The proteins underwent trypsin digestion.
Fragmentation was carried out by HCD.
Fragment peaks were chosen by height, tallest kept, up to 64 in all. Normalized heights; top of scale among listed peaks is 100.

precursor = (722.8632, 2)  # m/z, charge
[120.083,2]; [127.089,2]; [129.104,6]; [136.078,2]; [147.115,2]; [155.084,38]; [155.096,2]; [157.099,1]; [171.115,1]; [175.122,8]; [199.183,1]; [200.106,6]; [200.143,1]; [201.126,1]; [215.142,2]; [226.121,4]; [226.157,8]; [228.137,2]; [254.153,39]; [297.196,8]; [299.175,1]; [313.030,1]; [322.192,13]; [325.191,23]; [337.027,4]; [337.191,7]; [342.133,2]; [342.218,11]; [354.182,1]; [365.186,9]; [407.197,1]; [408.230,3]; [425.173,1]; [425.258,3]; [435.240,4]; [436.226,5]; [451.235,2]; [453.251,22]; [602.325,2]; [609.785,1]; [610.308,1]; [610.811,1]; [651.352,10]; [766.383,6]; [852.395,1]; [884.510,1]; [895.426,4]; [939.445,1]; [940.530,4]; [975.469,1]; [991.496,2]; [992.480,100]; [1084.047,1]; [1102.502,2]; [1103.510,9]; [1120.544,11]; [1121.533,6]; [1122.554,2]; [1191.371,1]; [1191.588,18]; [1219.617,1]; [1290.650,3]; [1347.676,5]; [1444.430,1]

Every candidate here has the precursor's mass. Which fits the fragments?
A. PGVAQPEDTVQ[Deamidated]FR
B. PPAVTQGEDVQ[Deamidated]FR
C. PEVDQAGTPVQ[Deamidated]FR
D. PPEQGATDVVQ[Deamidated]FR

Candidate A: PGVAQPEDTVQ[Deamidated]FR. Ion types: b and y; matched: 15 for A, 6 for B, 5 for C and 5 for D.

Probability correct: 99%
Assigned peaks:
| m/z | ion |
|---|---|
| 992.480 | y8 |
| 254.153 | b3 |
| 155.084 | b2 |
| 325.191 | b4 |
| 453.251 | b5 |
| 1191.588 | y10 |
| 322.192 | y2 |
| 1120.544 | y9 |
| 651.352 | y5 |
| 1103.510 | y9-17 |
| 297.196 | a4 |
| 175.122 | y1 |
| 226.157 | a3 |
| 129.104 | GV-28 internal |
| 766.383 | y6 |
| 200.106 | AQ internal |
| 436.226 | b5-17 |
| 1347.676 | y12 |
| 435.240 | b5-18 |
| 895.426 | b9 |
| 226.121 | QP internal |
| 425.258 | a5 |
| 1290.650 | y11 |
| 120.083 | F immonium |
| 228.137 | GVA internal |
| 127.089 | a2 |
| 451.235 | y3 |
| 342.133 | PED internal |
| 171.115 | VA internal |
| 157.099 | GV internal |
| 201.126 | TV internal |
| 299.175 | VAQ internal |